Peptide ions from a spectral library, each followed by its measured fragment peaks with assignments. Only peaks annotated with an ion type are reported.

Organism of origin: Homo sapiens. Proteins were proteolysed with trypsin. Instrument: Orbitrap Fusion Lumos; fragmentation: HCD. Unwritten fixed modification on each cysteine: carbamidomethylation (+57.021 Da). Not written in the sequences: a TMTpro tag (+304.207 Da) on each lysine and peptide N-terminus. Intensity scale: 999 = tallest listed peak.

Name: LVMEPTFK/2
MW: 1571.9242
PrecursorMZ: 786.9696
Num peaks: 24
305.214 216 intact tag
390.303 183 a1
418.298 600 b1
451.320 409 y1
489.371 35 a2
517.367 440 b2
598.389 169 y2
620.412 26 a3
648.407 319 b3
699.436 63 y3
749.455 119 a4
777.450 632 b4
777.964 30 precursor-H2O++
778.472 36 y4-H2O
796.489 999 y4
874.503 31 b5
907.521 107 y5-H2O
925.532 132 y5
975.550 60 b6
1056.572 276 y6
1094.626 33 a7
1104.607 28 b7-H2O
1122.620 77 b7
1155.641 207 y7
Confidence: 99%